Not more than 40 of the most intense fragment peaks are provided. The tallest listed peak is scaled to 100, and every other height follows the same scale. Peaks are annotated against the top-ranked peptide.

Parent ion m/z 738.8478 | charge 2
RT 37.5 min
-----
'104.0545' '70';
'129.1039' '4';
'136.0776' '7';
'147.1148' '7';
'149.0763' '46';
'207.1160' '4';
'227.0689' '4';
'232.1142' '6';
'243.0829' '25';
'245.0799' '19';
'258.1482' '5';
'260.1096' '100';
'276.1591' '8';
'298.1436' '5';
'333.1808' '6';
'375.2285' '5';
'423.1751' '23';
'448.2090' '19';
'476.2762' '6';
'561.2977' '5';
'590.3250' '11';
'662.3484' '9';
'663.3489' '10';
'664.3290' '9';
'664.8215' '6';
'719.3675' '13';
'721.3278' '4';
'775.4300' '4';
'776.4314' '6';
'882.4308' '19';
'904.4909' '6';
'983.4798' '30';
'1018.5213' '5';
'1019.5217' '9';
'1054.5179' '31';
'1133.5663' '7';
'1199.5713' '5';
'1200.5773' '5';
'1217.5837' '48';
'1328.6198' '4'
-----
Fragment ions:
M immonium 104.05
y1-H2O 129.10
Y immonium 136.08
y1 147.11
a2 232.11
b2-NH3 243.08
y2-H2O 258.15
b2 260.11
y2 276.16
y3 375.23
b3 423.18
y4 476.28
y5 590.33
y6 719.37
y7 882.43
y8 983.48
y9 1054.52
y10-H2O 1199.57
y10-H2O 13C 1200.58
y10 1217.58
y11-NH3 1328.62
Peptide call: MQYATYENTVEK
Conf.: 0.99
Modifications: none | Formula: C64H97N15O23S | Calculated monoisotopic mass: 1475.6602 Da | Matched intensity: 70% | Precursor neutral mass: 1475.681 Da

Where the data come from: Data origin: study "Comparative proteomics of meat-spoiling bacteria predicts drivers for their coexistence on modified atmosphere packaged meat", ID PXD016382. The sample: material: bacterial cells; medium: meat simulation medium; time: exponential growth phase. Peptides were generated by digestion with trypsin. Mass spectrometer Q Exactive HF-X, fragmentation HCD.